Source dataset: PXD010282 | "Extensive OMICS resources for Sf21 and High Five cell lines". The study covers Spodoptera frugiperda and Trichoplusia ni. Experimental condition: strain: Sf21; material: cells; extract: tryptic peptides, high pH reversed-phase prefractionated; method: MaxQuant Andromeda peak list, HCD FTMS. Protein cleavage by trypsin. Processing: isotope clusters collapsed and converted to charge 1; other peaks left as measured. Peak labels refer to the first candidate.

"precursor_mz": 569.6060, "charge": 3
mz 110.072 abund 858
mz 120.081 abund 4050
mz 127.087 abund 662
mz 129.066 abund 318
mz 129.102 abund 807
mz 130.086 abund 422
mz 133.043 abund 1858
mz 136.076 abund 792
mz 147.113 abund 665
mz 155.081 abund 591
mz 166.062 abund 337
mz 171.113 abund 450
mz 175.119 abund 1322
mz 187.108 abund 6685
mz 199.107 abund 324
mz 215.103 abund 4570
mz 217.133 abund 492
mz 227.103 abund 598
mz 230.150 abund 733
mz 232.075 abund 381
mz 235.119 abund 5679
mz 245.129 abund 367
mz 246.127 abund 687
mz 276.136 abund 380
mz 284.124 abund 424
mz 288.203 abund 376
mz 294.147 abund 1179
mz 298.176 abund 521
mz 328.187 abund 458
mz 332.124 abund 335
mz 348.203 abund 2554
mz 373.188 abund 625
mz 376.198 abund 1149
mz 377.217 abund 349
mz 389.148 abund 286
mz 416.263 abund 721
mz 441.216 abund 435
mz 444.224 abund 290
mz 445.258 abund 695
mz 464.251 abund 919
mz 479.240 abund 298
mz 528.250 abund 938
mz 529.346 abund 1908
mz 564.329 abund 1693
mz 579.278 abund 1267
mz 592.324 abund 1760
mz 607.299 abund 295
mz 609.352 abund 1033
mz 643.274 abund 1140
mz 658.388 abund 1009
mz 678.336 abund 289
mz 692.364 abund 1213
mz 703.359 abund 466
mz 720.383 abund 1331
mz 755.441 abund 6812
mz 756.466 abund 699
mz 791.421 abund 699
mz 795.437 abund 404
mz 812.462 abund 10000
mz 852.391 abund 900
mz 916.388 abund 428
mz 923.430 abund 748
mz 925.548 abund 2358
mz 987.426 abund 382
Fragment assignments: 147.113 y1, 294.147 y2, 441.216 y3, 528.250 y4, 643.274 y5, 916.388 y7, 987.426 y8, 235.119 b2, 348.203 b3, 445.258 b4, 592.324 b5, 720.383 b6, 791.421 b7, 129.102 y1-H2O, 130.086 y1-NH3, 230.150 y2-CH4SO, 276.136 y2-H2O, 377.217 y3-CH4SO, 464.251 y4-CH4SO, 579.278 y5-CH4SO, 692.364 y6-CH4SO, 852.391 y7-CH4SO, 923.430 y8-CH4SO, 703.359 b6-NH3, 564.329 a5, 373.188 int PFQ, 389.148 int C(+57.02)LD, 444.224 int PFQA, 110.072 immonium H, 120.081 immonium F, 133.043 immonium C(cam)
Match: PHIPFQAC(+57.02)LDSFM(+15.99)K
Est. probability: 0.99
Chemical formula: C77H115N19O21S2
Precursor mass error: +0.3 ppm
Matched intensity: 43%
Bonds covered: 11 of 13
Precursor neutral mass: 1705.796 Da